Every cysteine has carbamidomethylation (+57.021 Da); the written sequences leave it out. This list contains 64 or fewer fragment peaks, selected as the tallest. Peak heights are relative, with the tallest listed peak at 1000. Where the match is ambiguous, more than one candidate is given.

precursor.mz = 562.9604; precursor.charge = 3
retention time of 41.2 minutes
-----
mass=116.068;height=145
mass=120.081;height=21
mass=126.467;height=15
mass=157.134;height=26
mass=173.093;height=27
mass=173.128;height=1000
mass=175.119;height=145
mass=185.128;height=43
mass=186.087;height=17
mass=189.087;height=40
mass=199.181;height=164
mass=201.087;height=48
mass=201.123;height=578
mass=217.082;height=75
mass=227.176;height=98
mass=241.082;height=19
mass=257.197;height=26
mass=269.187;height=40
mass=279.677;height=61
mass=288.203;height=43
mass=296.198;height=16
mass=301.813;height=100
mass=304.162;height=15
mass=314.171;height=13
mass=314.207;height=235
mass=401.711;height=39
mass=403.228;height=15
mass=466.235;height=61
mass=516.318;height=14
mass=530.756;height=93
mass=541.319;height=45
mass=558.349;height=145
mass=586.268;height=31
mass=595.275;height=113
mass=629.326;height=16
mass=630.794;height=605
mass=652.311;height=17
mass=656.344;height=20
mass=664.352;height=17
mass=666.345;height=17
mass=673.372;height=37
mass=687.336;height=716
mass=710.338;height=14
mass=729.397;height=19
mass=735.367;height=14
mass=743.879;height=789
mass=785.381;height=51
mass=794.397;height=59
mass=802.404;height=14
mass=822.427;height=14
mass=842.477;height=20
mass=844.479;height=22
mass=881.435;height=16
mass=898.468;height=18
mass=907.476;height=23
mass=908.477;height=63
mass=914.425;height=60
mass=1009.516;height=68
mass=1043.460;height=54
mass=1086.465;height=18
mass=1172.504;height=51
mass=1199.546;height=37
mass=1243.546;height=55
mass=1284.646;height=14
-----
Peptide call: SLLLAEEEEDNRLR
Reliability: 0.99
Formula: C70H119N21O27
Monoisotopic mass: 1685.8584 Da
Precursor mass error: +0.6 ppm
Bond coverage: 11 of 13
Organism: Sordaria macrospora
Peak annotations: int(LA-CO) (157.134); int(AE-CO) (173.093); a2 (173.128); y1 (175.119); int(LA) (185.128); int(LL-CO) (199.181); int(AE) (201.087); b2 (201.123); int(LL) (227.176); y4^2 (279.677); y2 (288.203); b3-H2O (296.198); int(LAE) (314.171); b3 (314.207); y6^2 (401.711); y7^2 (466.235); y8^2 (530.756); y4-NH3 (541.319); y4 (558.349); y9-H2O^2 (586.268); y9^2 (595.275); y10^2 (630.794); y5-NH3 (656.344); y5 (673.372); y11^2 (687.336); y12-NH3^2 (735.367); y12^2 (743.879); y7-NH3 (914.425)

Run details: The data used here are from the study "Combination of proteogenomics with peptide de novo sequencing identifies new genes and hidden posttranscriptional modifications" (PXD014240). Sample: Sordaria macrospora. Experimental condition: strain: R19027 (wild type); genotype: wild type; genome: PRJNA391581; material: mycelium; time: 7 days; medium: BMM liquid medium; method: trypsin digestion, pH 8. The digestion used trypsin.